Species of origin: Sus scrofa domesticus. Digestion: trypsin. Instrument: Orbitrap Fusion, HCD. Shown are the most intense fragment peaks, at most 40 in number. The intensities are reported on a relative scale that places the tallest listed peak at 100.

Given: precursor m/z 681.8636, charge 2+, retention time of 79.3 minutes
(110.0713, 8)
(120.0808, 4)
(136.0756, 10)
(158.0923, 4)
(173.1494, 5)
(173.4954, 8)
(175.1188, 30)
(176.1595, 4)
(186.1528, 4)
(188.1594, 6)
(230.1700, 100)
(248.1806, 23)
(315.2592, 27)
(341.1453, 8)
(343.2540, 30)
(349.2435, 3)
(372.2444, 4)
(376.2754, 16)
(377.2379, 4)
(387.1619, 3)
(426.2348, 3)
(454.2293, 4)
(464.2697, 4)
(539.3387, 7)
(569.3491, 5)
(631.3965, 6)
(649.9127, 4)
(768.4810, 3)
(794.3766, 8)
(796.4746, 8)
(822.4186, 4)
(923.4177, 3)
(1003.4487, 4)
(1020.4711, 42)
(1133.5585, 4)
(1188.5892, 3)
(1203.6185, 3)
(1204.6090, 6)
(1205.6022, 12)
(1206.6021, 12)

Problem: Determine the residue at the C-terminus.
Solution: R (arginine).

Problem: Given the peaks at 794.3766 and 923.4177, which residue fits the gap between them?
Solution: The observed gap, 129.0411, agrees with the residue mass of glutamate (E), 129.0426.

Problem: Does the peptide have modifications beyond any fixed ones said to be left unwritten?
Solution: Yes. Modification entry: a TMT 6/10/11-plex tag on the N-terminus.

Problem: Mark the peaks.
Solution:
- 136.08: imm(Y)
- 158.09: y1-NH3
- 175.12: y1
- 230.17: whole tag
- 315.26: a1
- 341.15: internal PEN
- 343.25: b1
- 387.16: y3-NH3
- 454.23: internal PENL
- 569.35: b3
- 768.48: a5
- 794.38: y6
- 796.47: b5
- 923.42: y7
- 1003.45: y8-NH3
- 1020.47: y8

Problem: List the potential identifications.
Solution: (tmt)-LPENLYNDR
Conf.: very strong
Competing matches: none

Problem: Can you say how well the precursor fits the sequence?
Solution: Error in ppm: -1.2 (calculated m/z 681.8644).

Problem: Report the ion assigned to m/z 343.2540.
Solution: The peak at m/z 343.2540 comes from b1, that is, the first residue (L), charge 1+.

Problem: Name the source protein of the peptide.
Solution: Cytochrome b-c1 complex subunit 7 (UQCRB, A0A4X1U2M7), residues 51 to 59.

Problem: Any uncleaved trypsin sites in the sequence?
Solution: Missed cleavages: none.